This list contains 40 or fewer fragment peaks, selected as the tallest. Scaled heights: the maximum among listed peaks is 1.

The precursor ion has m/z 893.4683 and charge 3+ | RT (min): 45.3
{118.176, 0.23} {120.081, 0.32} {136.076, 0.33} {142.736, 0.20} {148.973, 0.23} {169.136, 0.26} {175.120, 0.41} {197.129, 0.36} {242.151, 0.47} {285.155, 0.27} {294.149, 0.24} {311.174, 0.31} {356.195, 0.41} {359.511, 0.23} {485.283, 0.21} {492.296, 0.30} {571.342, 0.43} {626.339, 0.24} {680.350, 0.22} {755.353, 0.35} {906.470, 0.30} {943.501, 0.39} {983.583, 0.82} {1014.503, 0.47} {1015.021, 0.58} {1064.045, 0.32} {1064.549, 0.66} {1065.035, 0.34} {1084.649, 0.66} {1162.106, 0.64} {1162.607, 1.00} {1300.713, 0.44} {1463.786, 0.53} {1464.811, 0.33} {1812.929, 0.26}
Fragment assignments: 120.081 imm F; 136.076 imm Y; 169.136 PV-CO internal; 175.120 y1; 197.129 PV internal; 242.151 b3; 285.155 GIN internal; 311.174 NPV internal; 356.195 b4; 492.296 y8++; 626.339 PVVCIN internal; 906.470 y15++; 983.583 y8; 1014.503 y17++; 1064.045 y18++; 1064.549 y18++ 13C; 1084.649 y9; 1162.106 y20++; 1162.607 y20++ 13C; 1300.713 y11; 1463.786 y12
Candidate: AGINPVVCINSFYTDTPEEIKLVR
Match confidence: 0.90
PTMs: none
Theoretical neutral mass: 2677.3785 Da
Precursor mass error: +1.7 ppm
Share of listed intensity explained: 69%
Protein: Formate--tetrahydrofolate ligase (fhs, A0A1M6DXT7)
Residues: 399-422
Neutral mass: 2677.383 Da
Order not fixed by the main ion series: A1-I3, P5-V6, C8-I9, N10-F12, T14-D15, P17-V23

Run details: The analysed material came from Desulfofundulus sp. TPOSR. Sample conditions: strain: TPOSR (DSM 110707); genome: GCF_011393055.1; material: cells; treatment: lactate (20 mM) as electron donor; time: mid-exponential phase. The proteins underwent trypsin digestion. Mass spectrometer Orbitrap Exploris 480, fragmentation HCD.